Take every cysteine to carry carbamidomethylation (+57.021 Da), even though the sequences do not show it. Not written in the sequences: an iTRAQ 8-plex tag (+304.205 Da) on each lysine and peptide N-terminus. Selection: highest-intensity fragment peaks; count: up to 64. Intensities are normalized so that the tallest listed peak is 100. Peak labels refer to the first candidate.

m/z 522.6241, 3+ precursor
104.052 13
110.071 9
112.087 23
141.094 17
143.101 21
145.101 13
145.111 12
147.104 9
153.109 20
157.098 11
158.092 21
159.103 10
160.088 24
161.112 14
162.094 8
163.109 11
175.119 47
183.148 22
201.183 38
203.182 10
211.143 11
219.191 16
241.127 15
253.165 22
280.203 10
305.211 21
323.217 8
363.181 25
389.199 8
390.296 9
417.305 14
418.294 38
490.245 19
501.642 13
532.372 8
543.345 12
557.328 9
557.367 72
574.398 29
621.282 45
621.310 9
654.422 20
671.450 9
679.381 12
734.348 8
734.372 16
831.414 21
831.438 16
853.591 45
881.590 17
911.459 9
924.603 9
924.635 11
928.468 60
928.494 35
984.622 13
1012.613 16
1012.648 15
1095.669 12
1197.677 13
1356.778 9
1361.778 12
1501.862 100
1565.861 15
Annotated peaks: 175.12 = y1+, 418.29 = b1+, 574.40 = b2+, 671.45 = b3+, 881.59 = b5+, 1012.61 = b6+, 158.09 = y1-NH3+, 389.20 = y3-CH4SO+, 490.25 = y4-CH4SO+, 621.28 = y5-CH4SO+, 734.37 = y6-CH4SO+, 831.41 = y7-CH4SO+, 928.47 = y8-CH4SO+, 557.37 = b2-NH3+, 654.42 = b3-NH3+, 1095.67 = b7-H2O+, 390.30 = a1+, 853.59 = a5+, 1565.86 = prec+, 104.05 = immonium M, 112.09 = immonium R-NH3, 305.21 = whole tag
Rank 1: LRPPIMTM[Oxidation]MR - uncertain, 55% or LRPPIMTMM[Oxidation]R - outside chance, 25% or LRPPIM[Oxidation]TMMR - outside chance, 15%
Same sequence; the site is what is uncertain.
Protein match: Lanosterol 14-alpha demethylase (Cyp51a1, Q8K0C4)
Position in protein: 373-382

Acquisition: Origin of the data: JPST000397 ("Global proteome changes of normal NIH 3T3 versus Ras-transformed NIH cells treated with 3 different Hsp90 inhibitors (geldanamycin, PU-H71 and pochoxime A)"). Sample origin: Mus musculus. The sample: material: cultured fibroblast cells; time: 24 h treatment; medium: DMEM with 10% fetal bovine serum; mixed in run: normal NIH-3T3 and Ras-transformed NIH-3T3 cells treated with vehicle (DMSO), geldanamycin, PU-H71 or pochoxime A. Peptides were produced with trypsin as the protease. Spectra were acquired on TripleTOF 5600.